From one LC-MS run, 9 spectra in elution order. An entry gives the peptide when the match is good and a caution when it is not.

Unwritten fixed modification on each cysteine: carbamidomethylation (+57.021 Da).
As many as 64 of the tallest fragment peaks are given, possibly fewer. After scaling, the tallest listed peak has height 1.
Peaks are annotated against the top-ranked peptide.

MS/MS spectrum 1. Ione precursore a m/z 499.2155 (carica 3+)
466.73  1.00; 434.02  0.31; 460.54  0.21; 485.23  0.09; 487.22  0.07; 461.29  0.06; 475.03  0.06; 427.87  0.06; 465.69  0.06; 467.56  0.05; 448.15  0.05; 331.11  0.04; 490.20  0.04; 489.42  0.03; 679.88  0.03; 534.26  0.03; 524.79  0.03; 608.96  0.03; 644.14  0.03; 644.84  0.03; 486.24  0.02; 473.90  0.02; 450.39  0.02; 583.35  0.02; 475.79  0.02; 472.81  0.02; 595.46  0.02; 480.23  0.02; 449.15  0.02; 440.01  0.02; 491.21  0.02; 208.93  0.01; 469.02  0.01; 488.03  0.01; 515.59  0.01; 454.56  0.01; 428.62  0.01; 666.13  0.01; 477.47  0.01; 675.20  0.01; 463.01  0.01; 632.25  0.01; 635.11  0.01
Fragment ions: 331.11 is y3 +PSK; 524.79 is y9^2; 608.96 is y11^2 +PA; 679.88 is y13^2 +AA; 448.15 is b5; 487.22 is y5-98; 534.26 is b11-98^2; 466.73 is precursor-98^3; 449.15 is b5 iso1; 488.03 is y5-98 iso1
Assignment: HAAPAPS[+79.9663]AKSS[+79.9663]PSK (moderate, 70%); HAAPAPSAKS[+79.9663]S[+79.9663]PSK (very low, 20%); HAAPAPS[+79.9663]AKS[+79.9663]SPSK (very low, 10%)

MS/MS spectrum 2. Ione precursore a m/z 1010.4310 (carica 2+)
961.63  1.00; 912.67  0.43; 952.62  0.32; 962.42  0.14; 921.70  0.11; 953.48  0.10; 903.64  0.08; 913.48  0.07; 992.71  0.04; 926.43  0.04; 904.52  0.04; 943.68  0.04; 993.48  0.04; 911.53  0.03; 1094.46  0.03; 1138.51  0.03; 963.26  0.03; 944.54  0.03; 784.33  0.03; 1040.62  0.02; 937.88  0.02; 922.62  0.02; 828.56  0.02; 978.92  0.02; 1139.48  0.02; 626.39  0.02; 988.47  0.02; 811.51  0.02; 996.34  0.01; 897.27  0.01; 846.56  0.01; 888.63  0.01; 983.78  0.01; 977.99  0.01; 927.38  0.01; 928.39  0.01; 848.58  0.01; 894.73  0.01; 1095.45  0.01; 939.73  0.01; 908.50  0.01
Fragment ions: 926.43 is y8; 1138.51 is y10 +PD; 1094.46 is b10; 943.68 is y9-98; 1040.62 is y10-98; 626.39 is b6-98; 784.33 is b8-98; 961.63 is precursor-98^2; 927.38 is y8 iso1; 944.54 is y9-98 iso1; 1095.45 is b10 iso1; 1139.48 is y10 iso1
Assignment: NS[+79.9663]LETVGTPDS[+79.9663]GRGRGEK (low, 45%); NSLETVGT[+79.9663]PDS[+79.9663]GRGRGEK (very low, 25%); NSLET[+79.9663]VGTPDS[+79.9663]GRGRGEK (very low, 15%)

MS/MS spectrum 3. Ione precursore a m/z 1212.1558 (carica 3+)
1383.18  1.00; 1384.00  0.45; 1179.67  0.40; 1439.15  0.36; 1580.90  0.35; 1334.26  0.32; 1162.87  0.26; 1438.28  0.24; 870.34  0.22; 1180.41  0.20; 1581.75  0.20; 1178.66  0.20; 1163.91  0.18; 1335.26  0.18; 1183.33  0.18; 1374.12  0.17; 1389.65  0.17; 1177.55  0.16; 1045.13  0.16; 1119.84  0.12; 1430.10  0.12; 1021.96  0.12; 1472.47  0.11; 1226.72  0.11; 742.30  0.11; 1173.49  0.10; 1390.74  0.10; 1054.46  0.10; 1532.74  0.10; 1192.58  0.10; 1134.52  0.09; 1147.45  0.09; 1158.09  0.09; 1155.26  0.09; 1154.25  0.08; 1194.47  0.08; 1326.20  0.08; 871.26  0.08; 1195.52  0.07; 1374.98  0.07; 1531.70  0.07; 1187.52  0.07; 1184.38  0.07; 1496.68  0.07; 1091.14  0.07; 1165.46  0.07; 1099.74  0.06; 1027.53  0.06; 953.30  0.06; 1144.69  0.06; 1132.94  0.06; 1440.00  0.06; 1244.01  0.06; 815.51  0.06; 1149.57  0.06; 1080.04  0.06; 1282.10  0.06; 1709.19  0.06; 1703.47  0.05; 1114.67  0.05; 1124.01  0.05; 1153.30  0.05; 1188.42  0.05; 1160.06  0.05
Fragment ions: 815.51 is y14^2; 1045.13 is y18^2; 1226.72 is y21^2 +PVS[+79.9663]; 1383.18 is y24^2 +PSE; 1496.68 is y26^2 +VQ; 1021.96 is y27^3 +A; 1580.90 is y28^2 +P; 742.30 is b7; 870.34 is b8 +Q; 1054.46 is b10 +PS; 1183.33 is b11 +E; 1430.10 is b25^2; 1709.19 is b30^2; 1177.55 is y21-98^2; 1282.10 is y22-18^2; 1374.12 is y24-18^2; 1531.70 is y28-98^2; 1165.46 is b11-18; 1334.26 is y23^2 or y24-98^2; 1179.67 is precursor-98^3; 871.26 is b8 iso1; 1184.38 is b11 iso1
Assignment: VMDEPAVQPSEPVS[+79.9663]PSCDYDTETDEAKEDDAK (high, 85%)
Mods: phosphorylation on S14
Share of listed intensity explained: 46%
Bond coverage: 11 of 31
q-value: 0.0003

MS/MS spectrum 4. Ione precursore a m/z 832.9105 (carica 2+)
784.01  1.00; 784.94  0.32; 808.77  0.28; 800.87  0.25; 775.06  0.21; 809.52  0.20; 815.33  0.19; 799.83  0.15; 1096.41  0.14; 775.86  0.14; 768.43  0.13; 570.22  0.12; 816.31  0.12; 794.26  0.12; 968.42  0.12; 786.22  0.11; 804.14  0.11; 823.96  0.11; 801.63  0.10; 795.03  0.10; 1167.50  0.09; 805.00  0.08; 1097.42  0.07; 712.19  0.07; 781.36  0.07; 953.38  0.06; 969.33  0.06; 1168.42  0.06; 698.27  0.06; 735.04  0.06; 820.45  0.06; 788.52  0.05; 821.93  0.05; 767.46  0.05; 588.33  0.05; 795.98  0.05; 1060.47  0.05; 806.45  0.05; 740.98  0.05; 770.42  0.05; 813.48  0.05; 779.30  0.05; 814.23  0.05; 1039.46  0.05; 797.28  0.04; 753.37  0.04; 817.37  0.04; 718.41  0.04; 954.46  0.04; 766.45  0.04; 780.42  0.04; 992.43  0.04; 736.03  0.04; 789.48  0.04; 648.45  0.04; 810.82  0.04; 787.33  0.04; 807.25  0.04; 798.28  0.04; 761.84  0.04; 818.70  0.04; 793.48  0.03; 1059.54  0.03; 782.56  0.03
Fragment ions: 588.33 is y5; 786.22 is y7 +PT; 953.38 is y8 +S[+79.9663]; 570.22 is y5-18; 768.43 is y7-18; 781.36 is b7-98; 1059.54 is b9-18; 1060.47 is b9-17; 784.01 is precursor-98^2; 823.96 is precursor-18^2; 782.56 is b7-98 iso1; 787.33 is y7 iso1; 954.46 is y8 iso1
Assignment: KLIDLES[+79.9663]PTPESQK (low, 60%); KLIDLESPT[+79.9663]PESQK (very low, 30%)

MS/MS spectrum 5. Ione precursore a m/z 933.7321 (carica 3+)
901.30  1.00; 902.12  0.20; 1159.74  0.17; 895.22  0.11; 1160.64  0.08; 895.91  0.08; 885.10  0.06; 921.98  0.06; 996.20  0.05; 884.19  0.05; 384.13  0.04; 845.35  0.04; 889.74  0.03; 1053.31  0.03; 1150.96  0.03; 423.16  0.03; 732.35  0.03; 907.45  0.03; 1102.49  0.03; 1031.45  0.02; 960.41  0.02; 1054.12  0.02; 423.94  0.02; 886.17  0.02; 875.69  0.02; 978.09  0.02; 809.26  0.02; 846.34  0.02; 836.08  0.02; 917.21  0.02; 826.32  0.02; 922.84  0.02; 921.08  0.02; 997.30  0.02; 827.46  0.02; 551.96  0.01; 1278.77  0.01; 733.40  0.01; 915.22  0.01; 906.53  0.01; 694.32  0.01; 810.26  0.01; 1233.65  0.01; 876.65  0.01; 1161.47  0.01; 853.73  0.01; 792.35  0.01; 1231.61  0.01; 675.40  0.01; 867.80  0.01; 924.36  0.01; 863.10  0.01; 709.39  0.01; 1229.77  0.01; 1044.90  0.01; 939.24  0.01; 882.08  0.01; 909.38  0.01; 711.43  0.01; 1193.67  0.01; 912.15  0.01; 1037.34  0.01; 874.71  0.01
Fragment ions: 732.35 is y6; 845.35 is y7 +L; 423.16 is y7^2; 960.41 is y8 +D; 1031.45 is y9 +A; 1102.49 is y10 +A; 1053.31 is y19^2; 1159.74 is y21^2 +PD; 384.13 is b4-98; 901.30 is precursor-98^3; 733.40 is y6 iso1; 846.34 is y7 iso1
Assignment: RSAS[+79.9663]PDDDLGSSNWEAADLGNEERK (high, 85%); RS[+79.9663]ASPDDDLGSSNWEAADLGNEERK (very low, 10%)
Mods: phosphorylation on S4
Share of listed intensity explained: 52%
Bond coverage: 7 of 24

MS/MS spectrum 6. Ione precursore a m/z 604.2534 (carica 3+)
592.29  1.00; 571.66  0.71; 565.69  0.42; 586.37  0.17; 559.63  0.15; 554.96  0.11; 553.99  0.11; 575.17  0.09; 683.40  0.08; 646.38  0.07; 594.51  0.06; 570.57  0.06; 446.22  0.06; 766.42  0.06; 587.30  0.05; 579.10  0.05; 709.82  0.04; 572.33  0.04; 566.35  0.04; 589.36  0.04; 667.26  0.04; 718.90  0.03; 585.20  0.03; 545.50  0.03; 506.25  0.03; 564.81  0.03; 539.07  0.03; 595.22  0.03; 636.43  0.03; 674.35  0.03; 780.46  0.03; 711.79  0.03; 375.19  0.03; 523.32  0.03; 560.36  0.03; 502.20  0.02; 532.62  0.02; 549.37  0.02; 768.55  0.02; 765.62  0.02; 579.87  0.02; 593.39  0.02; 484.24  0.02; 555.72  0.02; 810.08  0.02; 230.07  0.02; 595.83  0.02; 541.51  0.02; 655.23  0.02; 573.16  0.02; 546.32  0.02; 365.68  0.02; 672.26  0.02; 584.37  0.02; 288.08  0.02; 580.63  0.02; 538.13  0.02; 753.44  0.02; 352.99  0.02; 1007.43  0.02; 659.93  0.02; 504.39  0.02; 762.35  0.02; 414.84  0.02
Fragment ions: 375.19 is y3 +SLR; 446.22 is y4 +A; 502.20 is b4; 683.40 is b12^2; 718.90 is b13^2 +A; 586.37 is y6-18; 549.37 is y11-98^2; 484.24 is b4-18; 554.96 is b10-98^2; 571.66 is precursor-98^3
Assignment: EQLMNS[+79.9663]SLGS[+79.9663]GTASLR (very low, 30%); EQLMNS[+79.9663]SLGSGT[+79.9663]ASLR (very low, 20%); EQLMNSS[+79.9663]LGS[+79.9663]GTASLR (very low, 20%); EQLMNSS[+79.9663]LGSGT[+79.9663]ASLR (very low, 15%)

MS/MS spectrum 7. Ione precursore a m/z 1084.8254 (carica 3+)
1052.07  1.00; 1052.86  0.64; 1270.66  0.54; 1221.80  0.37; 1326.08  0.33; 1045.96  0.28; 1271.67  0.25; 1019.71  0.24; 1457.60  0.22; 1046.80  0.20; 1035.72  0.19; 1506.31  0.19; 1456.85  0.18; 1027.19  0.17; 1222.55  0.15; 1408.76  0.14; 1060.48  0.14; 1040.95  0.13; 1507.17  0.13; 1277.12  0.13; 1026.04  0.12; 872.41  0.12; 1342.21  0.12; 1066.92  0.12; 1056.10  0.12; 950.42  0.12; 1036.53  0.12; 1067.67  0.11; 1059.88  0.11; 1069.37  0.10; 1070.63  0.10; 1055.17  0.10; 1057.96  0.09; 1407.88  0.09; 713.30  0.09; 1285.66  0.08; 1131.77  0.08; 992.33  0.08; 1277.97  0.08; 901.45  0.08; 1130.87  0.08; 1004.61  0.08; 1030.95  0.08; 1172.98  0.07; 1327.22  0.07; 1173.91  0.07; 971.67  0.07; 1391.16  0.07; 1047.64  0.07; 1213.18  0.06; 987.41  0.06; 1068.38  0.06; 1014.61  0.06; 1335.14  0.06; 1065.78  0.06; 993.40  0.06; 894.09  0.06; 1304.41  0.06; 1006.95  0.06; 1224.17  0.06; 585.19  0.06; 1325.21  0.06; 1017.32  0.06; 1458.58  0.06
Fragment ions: 992.33 is y9; 872.41 is y16^2; 950.42 is y17^2 +R; 1270.66 is y23^2; 1456.85 is y26^2 +MIQ; 1506.31 is y27^2 +V; 1004.61 is y27^3; 585.19 is b5; 713.30 is b6 +Q; 1066.92 is b19^2; 1130.87 is b20^2 +Q; 901.45 is y17-98^2; 1172.98 is y22-98^2; 1213.18 is y22-18^2; 1285.66 is y24-98^2; 1407.88 is y26-98^2; 1221.80 is y23-98^2 or y22^2; 1342.21 is b25-98^2 or y25-98^2; 1052.07 is precursor-98^3; 993.40 is y9 iso1
Assignment: LQVMIQPSEDIVRPENGPEQPQAGS[+79.9663]SAS[+79.9663]K (very low, 30%); LQVMIQPSEDIVRPENGPEQPQAGS[+79.9663]S[+79.9663]ASK (very low, 30%); LQVMIQPSEDIVRPENGPEQPQAGSS[+79.9663]AS[+79.9663]K (very low, 25%)

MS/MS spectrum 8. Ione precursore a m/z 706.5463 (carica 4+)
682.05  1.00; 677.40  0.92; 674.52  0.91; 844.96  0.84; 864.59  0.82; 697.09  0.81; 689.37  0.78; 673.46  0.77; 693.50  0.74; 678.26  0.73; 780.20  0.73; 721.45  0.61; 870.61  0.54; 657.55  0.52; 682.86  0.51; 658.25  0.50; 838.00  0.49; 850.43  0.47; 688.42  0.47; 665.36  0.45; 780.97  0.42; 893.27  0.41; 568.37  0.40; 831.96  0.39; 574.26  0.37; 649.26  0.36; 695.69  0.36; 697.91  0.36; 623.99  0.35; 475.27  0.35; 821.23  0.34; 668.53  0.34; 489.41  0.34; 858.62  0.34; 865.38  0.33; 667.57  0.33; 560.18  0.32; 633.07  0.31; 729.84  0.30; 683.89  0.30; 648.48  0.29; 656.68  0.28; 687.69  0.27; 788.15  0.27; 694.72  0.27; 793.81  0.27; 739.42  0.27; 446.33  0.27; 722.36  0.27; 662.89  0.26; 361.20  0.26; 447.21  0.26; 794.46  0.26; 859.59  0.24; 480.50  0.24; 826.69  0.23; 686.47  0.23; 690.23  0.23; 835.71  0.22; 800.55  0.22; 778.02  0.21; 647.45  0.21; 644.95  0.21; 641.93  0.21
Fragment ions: 361.20 is y3 +ITK; 475.27 is y4 +N; 574.26 is y5 +V; 721.45 is y6 +F; 850.43 is y7 +E; 729.84 is y12^2; 844.96 is y14^2 +ET; 682.05 is precursor-98^4; 722.36 is y6 iso1
Assignment: DVMSDETNNEETES[+79.9663]PSQEFVNITK (high, 85%); DVMSDETNNEETESPS[+79.9663]QEFVNITK (very low, 15%)
Mods: phosphorylation on S14
Share of listed intensity explained: 17%
Bond coverage: 7 of 23

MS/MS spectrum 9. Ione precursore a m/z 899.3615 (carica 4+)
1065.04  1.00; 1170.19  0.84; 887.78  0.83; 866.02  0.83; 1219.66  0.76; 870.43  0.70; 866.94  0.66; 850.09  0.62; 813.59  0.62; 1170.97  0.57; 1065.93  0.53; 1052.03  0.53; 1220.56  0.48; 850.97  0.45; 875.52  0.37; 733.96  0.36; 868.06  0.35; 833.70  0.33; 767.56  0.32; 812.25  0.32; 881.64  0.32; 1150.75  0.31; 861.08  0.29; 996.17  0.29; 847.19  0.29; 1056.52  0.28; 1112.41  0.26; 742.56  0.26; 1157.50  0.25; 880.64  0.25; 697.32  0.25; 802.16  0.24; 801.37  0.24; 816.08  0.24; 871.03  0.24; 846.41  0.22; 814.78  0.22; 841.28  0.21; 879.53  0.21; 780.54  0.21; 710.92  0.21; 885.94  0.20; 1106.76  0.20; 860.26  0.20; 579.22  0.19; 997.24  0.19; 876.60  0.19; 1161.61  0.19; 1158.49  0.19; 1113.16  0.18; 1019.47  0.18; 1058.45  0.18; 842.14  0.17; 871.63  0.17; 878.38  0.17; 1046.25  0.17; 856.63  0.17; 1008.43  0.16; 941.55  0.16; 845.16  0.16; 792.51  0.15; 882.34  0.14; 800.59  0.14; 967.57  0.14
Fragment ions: 697.32 is y5; 812.25 is y6 +D; 1157.50 is y9 +TDE; 579.22 is y9^2; 733.96 is y12^2 +PLV; 996.17 is b9; 878.38 is b15^2; 1008.43 is b17^2 +PY; 1065.04 is b18^2 +L; 1219.66 is b21^2 +PLV; 1170.19 is b20^2 or b21-98^2; 997.24 is b9 iso1; 1158.49 is y9 iso1
Assignment: HS[+79.9663]AESSTSEDNS[+79.9663]PEHPYLPLVTDEDSWYNK (very low, 20%); HSAES[+79.9663]STSEDNS[+79.9663]PEHPYLPLVTDEDSWYNK (very low, 20%); HSAESS[+79.9663]TSEDNS[+79.9663]PEHPYLPLVTDEDSWYNK (very low, 15%); HSAESSTS[+79.9663]EDNS[+79.9663]PEHPYLPLVTDEDSWYNK (very low, 10%)

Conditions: The sample was prepared from Mus musculus. Proteins were cut into peptides with trypsin. MS instrument: LTQ Orbitrap Elite | fragmentation: CID. Fragment masses are of low resolution, good to about 0.5 m/z.